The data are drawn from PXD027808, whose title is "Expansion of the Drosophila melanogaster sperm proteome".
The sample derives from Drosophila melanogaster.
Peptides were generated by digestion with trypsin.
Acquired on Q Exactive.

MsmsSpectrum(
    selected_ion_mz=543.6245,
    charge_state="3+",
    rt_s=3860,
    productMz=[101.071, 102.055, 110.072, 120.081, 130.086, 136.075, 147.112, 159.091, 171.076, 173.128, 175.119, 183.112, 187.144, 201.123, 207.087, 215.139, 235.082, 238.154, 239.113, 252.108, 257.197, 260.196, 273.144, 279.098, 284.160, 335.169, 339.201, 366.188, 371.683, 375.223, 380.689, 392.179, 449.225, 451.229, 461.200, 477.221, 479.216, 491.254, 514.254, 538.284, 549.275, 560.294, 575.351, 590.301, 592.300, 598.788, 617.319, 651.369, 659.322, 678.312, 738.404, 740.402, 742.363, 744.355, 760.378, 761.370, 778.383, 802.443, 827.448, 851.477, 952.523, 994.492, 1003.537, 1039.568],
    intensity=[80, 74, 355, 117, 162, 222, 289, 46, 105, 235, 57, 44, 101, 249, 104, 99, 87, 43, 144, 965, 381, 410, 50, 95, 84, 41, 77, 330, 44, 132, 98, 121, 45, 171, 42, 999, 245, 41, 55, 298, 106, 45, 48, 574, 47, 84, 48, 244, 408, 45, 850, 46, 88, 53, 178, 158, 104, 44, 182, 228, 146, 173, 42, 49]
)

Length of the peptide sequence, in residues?
14 residues in total.

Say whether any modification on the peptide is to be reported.
None.

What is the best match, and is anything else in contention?
HNPQISTLSLYDIK (very strong, 99%)

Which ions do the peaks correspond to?
477.221 [b4], 252.108 [b2], 738.404 [y6], 590.301 [b5], 260.196 [y2], 659.322 [b6-H2O], 110.072 [imm. H], 538.284 [y4], 147.112 [y1], 201.123 [internal-IS], 479.216 [internal-SLYD], 651.369 [y5], 173.128 [internal-IS-CO], 851.477 [y7], 136.075 [imm. Y], 760.378 [b7-H2O], 130.086 [y1-NH3], 952.523 [y8], 239.113 [b4²⁺], 375.223 [y3], 392.179 [internal-LYD], 778.383 [b7], 187.144 [internal-TL-CO], 215.139 [internal-TL], 380.689 [b7-H2O²⁺], 279.098 [internal-YD], 235.082 [b2-NH3], 101.071 [imm. Q], 339.201 [internal-PQI], 1039.568 [y9], 449.225 [a4], 183.112 [internal-IS-H2O]